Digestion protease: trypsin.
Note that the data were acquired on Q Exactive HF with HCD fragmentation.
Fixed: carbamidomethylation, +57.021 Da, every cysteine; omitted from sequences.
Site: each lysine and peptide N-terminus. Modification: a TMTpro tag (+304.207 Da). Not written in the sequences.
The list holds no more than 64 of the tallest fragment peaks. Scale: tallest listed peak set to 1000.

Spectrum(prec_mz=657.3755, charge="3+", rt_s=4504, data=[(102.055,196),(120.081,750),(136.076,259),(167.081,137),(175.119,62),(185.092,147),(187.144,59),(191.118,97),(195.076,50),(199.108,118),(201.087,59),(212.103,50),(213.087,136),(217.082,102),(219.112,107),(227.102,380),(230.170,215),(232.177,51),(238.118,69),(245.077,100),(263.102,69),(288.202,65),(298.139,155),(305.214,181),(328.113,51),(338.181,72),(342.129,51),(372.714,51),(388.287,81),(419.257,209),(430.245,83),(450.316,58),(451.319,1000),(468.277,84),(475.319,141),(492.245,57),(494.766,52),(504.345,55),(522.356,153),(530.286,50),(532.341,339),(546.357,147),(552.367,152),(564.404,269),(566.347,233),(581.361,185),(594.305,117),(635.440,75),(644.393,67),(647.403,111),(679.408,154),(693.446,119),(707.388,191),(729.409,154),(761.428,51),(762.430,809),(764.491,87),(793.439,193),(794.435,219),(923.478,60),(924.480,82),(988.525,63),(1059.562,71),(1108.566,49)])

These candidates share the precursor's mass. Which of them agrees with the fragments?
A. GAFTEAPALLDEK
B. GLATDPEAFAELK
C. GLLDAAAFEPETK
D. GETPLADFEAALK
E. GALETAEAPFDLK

B, that is, GLATDPEAFAELK.

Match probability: 99%
Identified fragments:
y1 +K: 451.319
y2 +L: 564.404
y3 +E: 693.446
b2 +GL: 475.319
b3 +A: 546.357
b4 +T: 647.403
b5 +D: 762.430
b7 +PE: 988.525
b8 +A: 1059.562
PEA internal: 298.139
DPE internal: 342.129
immonium E: 102.055
immonium F: 120.081
intact tag: 305.214